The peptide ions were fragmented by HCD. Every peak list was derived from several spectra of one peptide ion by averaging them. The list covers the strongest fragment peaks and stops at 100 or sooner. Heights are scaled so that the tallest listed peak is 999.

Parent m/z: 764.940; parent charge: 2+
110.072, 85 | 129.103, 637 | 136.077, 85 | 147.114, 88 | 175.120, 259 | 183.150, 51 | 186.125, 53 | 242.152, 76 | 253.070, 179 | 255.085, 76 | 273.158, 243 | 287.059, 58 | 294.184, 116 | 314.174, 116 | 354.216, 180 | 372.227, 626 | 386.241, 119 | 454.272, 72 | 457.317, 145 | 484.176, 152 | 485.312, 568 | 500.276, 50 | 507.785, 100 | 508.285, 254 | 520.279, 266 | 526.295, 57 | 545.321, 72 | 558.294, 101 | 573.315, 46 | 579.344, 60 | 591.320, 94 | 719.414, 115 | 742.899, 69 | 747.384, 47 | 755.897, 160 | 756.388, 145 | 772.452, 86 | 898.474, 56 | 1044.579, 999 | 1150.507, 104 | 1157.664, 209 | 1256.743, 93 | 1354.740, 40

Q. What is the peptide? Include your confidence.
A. SGKVIPLDKAPEFK (very strong, 99%)

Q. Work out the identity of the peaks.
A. 1044.579 y9; 129.103 y1-H2O; 372.227 b4; 485.312 b5; 520.279 y4; 273.158 b3; 1157.664 y10; 354.216 b4-H2O; 457.317 a5; 294.184 y2; 719.414 y6; 591.320 y5; 1256.743 y11; 147.114 y1; 454.272 internal-PLDK; 545.321 b11-NH3++; 186.125 internal-GK

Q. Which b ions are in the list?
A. b3, b4 and b5.

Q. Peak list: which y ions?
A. y1, y2, y4, y5, y6, y9, y10 and y11.